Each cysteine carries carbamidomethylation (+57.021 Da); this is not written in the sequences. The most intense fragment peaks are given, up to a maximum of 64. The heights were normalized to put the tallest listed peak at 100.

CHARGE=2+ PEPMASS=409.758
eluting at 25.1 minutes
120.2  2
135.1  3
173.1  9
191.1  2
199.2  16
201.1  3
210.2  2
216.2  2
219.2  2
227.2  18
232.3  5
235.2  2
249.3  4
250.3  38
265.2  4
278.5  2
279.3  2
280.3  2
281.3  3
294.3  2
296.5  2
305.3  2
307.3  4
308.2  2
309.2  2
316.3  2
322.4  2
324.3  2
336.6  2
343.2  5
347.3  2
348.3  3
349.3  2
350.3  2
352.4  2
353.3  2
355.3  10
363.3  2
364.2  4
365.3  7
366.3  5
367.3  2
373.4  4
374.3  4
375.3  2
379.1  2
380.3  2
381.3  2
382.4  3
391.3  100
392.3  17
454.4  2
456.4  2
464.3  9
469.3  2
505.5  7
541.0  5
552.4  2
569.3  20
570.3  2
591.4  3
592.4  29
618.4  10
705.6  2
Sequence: ILQVDPK(+6.02)
Est. probability: 0.99
Molecular formula: C31[13C]6H65N9O11
Share of listed intensity explained: 39%
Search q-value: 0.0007
Measured neutral mass: 817.501 Da
Residues the ladder does not order: P6-K7
Fragment assignments: 135.1 = y1-H2O+, 199.2 = a2+, 227.2 = b2+, 232.3 = y2-H2O+, 250.3 = y2+, 347.3 = y3-H2O+, 348.3 = y3-NH3+, 355.3 = b3+, 365.3 = y3+, 464.3 = y4+, 569.3 = b5+, 570.3 = b5+ isotope, 592.4 = y5+, 705.6 = y6+

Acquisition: Sample source (organism): Saccharomyces cerevisiae. The study screens for substrates of the yeast ubiquitin ligase Hrt3 (F-box subunit of the SCF complex) by combining SILAC quantitative proteomics with Hrt3 overexpression and knockout. Light- and heavy-labelled cultures are mixed, and ubiquitin conjugates or total lysates are separated by SDS-PAGE into gel slices for LC-MS/MS. Recorded for this sample: material: cells; medium: synthetic complete medium (SILAC light/heavy); time: early logarithmic phase. Proteins were cut into peptides with trypsin. The mass spectrometer used was LTQ Orbitrap Velos, with CID as the fragmentation method. Fragments were measured at unit resolution, so match them within 0.5 m/z.